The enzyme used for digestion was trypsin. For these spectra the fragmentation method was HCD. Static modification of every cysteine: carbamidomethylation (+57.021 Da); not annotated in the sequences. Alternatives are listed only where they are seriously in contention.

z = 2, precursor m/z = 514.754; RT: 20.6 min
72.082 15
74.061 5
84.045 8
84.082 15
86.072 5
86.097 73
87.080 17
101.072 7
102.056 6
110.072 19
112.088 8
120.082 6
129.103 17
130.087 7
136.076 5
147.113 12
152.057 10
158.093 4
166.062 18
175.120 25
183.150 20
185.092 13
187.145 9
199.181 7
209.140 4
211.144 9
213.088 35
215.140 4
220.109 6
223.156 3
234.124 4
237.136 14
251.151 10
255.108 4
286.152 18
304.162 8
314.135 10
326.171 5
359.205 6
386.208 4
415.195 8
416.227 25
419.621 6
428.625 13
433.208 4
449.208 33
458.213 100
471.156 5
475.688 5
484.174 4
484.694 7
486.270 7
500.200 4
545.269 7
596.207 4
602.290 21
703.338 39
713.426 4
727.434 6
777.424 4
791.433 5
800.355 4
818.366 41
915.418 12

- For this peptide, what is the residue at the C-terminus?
  That is arginine (R).

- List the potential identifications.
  {"LPDTGEGPSR": 0.99}

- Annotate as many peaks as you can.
  74.061 [imm(T)]; 84.045 [imm(E-18)]; 86.097 [imm(L/I)]; 102.056 [imm(E)]; 112.088 [imm(R-17)]; 158.093 [y1-17]; 175.120 [y1]; 183.150 [a2]; 185.092 [internal-PS]; 211.144 [b2]; 213.088 [internal-PD]; 314.135 [internal-PDT]; 326.171 [b3]; 359.205 [y3]; 416.227 [y4]; 449.208 [y9-18^2+]; 458.213 [y9^2+]; 500.200 [internal-PDTGE]; 545.269 [y5]; 602.290 [y6]; 703.338 [y7]; 800.355 [y8-18]; 818.366 [y8]; 915.418 [y9]

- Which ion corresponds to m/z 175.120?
  The m/z 175.120 peak is y1, meaning the last residue (R), charge 1+.

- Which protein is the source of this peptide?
  Tensin-3 (TNS3, Q68CZ2), residues 746 to 755.